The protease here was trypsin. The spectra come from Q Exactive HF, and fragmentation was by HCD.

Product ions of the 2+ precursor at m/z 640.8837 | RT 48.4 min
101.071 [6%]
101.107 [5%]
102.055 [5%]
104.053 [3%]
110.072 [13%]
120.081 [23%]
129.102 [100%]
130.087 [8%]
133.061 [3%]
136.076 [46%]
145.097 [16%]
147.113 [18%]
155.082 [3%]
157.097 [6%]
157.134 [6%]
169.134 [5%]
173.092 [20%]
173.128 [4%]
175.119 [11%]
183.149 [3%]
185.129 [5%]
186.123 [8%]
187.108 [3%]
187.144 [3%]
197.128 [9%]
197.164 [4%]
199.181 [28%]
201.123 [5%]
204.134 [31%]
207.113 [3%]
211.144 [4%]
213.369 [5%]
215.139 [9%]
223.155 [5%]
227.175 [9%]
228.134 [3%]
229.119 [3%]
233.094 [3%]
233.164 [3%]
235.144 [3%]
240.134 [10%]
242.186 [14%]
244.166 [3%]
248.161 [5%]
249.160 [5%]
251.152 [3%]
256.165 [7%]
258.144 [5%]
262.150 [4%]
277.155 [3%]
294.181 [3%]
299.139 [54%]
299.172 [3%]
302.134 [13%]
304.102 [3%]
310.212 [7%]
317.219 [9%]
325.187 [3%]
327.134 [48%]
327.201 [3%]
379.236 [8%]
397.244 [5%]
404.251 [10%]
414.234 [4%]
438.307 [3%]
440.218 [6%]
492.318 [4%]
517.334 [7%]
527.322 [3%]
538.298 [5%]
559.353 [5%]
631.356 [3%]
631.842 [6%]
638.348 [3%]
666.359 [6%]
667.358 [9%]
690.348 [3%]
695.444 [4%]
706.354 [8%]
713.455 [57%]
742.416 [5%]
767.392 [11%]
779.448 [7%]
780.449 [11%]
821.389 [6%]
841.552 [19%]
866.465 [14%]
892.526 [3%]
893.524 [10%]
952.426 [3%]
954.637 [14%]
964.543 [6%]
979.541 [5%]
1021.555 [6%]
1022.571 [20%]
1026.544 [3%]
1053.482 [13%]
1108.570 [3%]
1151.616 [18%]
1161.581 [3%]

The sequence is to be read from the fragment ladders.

For the precursor at m/z 640.8837 in charge state 2+, the neutral mass is 1279.753 Da.

The y ladder begins at 19.018 (water plus a proton) and is read from the C-terminus:
y1 147.113: +128.095 = K
y2 204.134: +57.021 = G
y3 317.219: +113.085 = L/I
y4 404.251: +87.032 = S
y5 517.334: +113.083 = L/I
y7 713.455: +196.121 = tentatively P + V, order unknown
y8 841.552: +128.097 = K
y9 954.637: +113.085 = L/I
How far from the last y ion to MH+? 326.12 = possibly Y + Y

Reading the b ions from the N-terminus, with a proton (1.007) as the start:
b2 327.134: +326.127 = possibly Y + Y
b3 440.218: +113.084 = L/I
b(n) 964.543: +524.325 = an unread stretch
Step from the final b ion to the whole peptide (MH+ - H2O): 298.21 = an unread stretch

The steps fix {326.127}LK{196.121}LSLGK, where a mass stands for residues that they leave open. I and L are not distinguished.

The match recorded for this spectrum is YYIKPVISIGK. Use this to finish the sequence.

326.127: YY, 326.127 by calculation
196.121: PV, 196.121 by calculation
Whole peptide: calculated 1279.754 Da, measured 1279.753.

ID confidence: confident
Fragment assignments:
101.107: imm K
129.102: y_1-H2O
130.087: y_1-NH3
136.076: imm Y
147.113: y_1
186.123: y_2-H2O
187.108: y_2-NH3
204.134: y_2
240.134: internal-SIG-H2O
258.144: internal-SIG
299.139: a_2
310.212: internal-PVI
317.219: y_3
327.134: b_2
397.244: internal-PVIS
404.251: y_4
438.307: internal-IKPV
440.218: b_3
517.334: y_5
559.353: y_10++
695.444: y_7-H2O
713.455: y_7
841.552: y_8
954.637: y_9
964.543: b_8